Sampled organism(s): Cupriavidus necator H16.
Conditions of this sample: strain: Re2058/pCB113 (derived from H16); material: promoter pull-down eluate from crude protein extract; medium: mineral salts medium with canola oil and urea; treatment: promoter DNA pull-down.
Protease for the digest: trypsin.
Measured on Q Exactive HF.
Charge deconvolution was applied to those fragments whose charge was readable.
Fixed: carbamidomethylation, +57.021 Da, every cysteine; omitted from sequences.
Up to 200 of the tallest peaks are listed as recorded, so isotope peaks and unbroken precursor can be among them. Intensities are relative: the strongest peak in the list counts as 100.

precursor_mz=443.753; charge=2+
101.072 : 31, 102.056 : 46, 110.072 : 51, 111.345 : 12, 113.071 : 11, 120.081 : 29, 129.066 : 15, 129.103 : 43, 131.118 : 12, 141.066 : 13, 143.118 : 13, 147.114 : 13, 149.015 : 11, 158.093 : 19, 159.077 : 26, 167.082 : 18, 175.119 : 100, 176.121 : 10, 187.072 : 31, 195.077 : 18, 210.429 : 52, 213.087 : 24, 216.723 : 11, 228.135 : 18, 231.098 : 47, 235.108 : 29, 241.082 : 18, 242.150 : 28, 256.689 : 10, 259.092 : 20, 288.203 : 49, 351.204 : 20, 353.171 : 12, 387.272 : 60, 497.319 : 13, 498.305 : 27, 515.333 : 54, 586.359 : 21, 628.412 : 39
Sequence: EELQVLR
ID confidence: 0.98
Cleavages seen: 5 of 6
Protein match: Membrane protein involved in colicin uptake (H16_A1430, Q0KBQ6)
Residues: 114-120
Precursor neutral mass: 885.491 Da
Order taken from the database: none
Assigned peaks: immonium Q at 101.072, a1 at 102.056, y1-NH3 at 158.093, y1 at 175.119, y1+i at 176.121, int QV at 228.135, a2 at 231.098, b2-H2O at 241.082, int LQ at 242.150, b2 at 259.092, y2 at 288.203, y3 at 387.272, y4-H2O at 497.319, y4-NH3 at 498.305, y4 at 515.333, y5 at 628.412